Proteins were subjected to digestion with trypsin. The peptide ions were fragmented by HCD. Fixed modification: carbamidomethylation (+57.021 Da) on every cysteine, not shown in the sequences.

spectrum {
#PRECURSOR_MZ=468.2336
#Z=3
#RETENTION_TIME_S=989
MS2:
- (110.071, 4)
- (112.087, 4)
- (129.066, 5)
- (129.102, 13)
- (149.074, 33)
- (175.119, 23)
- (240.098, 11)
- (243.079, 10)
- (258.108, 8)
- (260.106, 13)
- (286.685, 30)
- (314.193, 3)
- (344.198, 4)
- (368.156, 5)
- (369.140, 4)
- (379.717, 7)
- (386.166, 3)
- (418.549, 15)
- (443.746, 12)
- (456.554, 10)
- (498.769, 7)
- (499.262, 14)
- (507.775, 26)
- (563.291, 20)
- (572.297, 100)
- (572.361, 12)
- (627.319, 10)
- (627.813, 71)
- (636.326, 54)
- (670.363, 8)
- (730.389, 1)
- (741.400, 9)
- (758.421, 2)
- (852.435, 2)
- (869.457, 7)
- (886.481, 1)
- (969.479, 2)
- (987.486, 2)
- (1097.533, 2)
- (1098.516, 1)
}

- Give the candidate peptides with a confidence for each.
  1. MQEQQADLQRR - high, 99%

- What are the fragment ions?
  y1 (175.12); y4 (572.36); y4²⁺ (286.69); y5²⁺ (344.20); y6 (758.42); y6²⁺ (379.72); y7 (886.48); y7²⁺ (443.75); y8²⁺ (507.78); y9²⁺ (572.30); y10²⁺ (636.33); b2 (260.11); y2-NH3 (314.19); y5-NH3 (670.36); y6-NH3 (741.40); y7-NH3 (869.46); y8-H2O²⁺ (498.77); y8-NH3²⁺ (499.26); y9-H2O²⁺ (563.29); y10-H2O²⁺ (627.32); y10-NH3²⁺ (627.81); b2-NH3 (243.08); int QE-H2O (240.10); int QE (258.11); int QEQ-H2O (368.16); int QEQ (386.17); imm R-NH3 (112.09)

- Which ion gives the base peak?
  The peak at m/z 572.297 belongs to y9²⁺, i.e. the last 9 residues (EQQADLQRR), charge 2+.